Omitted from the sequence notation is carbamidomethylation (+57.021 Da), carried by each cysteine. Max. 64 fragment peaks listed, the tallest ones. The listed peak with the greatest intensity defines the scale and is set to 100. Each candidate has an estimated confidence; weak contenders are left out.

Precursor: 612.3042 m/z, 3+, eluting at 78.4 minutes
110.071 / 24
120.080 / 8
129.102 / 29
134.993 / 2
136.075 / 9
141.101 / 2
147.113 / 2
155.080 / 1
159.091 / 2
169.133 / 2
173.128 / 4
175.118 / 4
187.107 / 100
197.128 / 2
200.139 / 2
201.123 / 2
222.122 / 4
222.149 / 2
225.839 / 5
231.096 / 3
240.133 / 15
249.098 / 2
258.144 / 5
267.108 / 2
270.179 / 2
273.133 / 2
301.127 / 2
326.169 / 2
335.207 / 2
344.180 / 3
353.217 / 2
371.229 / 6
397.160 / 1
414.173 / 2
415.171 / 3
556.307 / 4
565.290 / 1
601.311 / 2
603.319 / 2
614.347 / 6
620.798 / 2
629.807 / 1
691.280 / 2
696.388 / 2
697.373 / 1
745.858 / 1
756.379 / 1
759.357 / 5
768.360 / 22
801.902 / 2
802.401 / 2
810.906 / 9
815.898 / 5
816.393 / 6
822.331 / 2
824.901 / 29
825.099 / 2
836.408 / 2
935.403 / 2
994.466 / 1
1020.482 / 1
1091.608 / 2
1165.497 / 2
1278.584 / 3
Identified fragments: 187.107 (y2 +PA); 258.144 (b2 +EK); 371.229 (b3 +L); 601.311 (b5 +TE); 629.807 (b10++); 768.360 (b12++ +YN); 824.901 (b13++ +I); 240.133 (b2-H2O); 353.217 (b3-H2O); 696.388 (b6-H2O); 697.373 (b6-NH3); 620.798 (b10-H2O++); 759.357 (b12-H2O++); 815.898 (b13-H2O++); 816.393 (b13-NH3++); 231.096 (internal-TE); 249.098 (internal-EH-H2O); 267.108 (internal-EH); 273.133 (internal-HY-CO); 301.127 (internal-HY); 326.169 (internal-LTE-H2O); 344.180 (internal-LTE); 414.173 (internal-FEH); 415.171 (internal-HYN); 110.071 (immonium H); 120.080 (immonium F); 136.075 (immonium Y)
Match: EKLTELMFEHYNIPA
Match confidence: good
Mods: none
Mass error: -3.5 ppm
Share of listed intensity explained: 69%
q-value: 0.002
Protein match: Actin-like protein 6A (ACTL6A, O96019)
Position in protein: 134-148
Observed mass: 1833.891 Da
Order not fixed by the main ion series: E1-K2, T4-E5, L6-H10, Y11-N12, P14-A15

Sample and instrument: The sample was sourced from Homo sapiens. Recorded for this sample: strain: Expi293F; material: purified recombinant PBAF complex bound to acetylated nucleosome; treatment: DSS cross-linking with ADP-BeF3. The protease used was trypsin. Mass spectrometer Q Exactive, fragmentation HCD.